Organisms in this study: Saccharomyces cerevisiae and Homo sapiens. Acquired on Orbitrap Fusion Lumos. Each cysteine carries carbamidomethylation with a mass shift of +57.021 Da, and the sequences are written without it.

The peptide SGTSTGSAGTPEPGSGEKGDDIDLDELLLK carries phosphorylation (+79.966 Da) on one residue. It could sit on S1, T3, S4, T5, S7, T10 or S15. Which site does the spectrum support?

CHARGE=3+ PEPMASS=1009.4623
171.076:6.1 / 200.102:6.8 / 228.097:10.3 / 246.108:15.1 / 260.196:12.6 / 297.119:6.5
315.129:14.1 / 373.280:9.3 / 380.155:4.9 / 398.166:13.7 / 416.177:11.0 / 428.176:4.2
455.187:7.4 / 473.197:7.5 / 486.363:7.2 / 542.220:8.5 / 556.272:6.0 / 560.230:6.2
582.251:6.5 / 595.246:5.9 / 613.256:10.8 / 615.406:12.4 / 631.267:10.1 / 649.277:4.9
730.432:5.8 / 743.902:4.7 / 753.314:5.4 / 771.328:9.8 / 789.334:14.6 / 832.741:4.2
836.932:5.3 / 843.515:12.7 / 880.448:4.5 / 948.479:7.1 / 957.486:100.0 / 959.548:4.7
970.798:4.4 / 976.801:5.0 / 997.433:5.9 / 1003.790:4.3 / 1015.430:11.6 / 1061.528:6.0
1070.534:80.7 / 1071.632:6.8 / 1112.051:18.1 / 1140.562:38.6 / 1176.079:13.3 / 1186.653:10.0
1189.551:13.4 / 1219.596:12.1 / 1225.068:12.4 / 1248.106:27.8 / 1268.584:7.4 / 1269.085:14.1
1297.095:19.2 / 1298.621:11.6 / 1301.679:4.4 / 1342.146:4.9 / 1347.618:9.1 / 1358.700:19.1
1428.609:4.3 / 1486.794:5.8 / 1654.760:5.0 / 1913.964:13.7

T10 is the site: SGTSTGSAGT[+79.9663]PEPGSGEKGDDIDLDELLLK. b8 at 649.277, y22^2 at 1189.551 and y23^2 at 1225.068: consistent with T10, not with S7. Agreement with y22^2 at 1189.551, y23^2 at 1225.068 and y25^2 at 1297.095 is found for T10 but not for T5. The modification must be on T10, not on S15, to fit y18^2 at 957.486, y20^2 at 1070.534 and y18 at 1913.964.

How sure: 99%
Marked peaks: b3-18 228.097, b3 246.108, y2 260.196, b4-18 315.129, y3 373.280, b5-18 416.177, PGSGE internal 428.176, b6-18 473.197, y4 486.363, PGSGEK internal 556.272, b7-18 560.230, y5 615.406, b8-18 631.267, b8 649.277, y6 730.432, y13^2 743.902, b10-98 789.334, y15^2 836.932, y7 843.515, y16^2 880.448, y18-18^2 948.479, y18^2 957.486, p-98^3 976.801, p-17^3 1003.790, b12-98 1015.430, y20-18^2 1061.528, y20^2 1070.534, y9 1071.632, y21-98^2 1112.051, y22-98^2 1140.562, y23-98^2 1176.079, y10 1186.653, y22^2 1189.551, y24-98^2 1219.596, y23^2 1225.068, y25-98^2 1248.106, y24^2 1268.584, y24^2 iso1 1269.085, y25^2 1297.095, y26-98^2 1298.621, y11 1301.679, y27-98^2 1342.146, y26^2 1347.618, y12 1358.700, y13 1486.794, y18 1913.964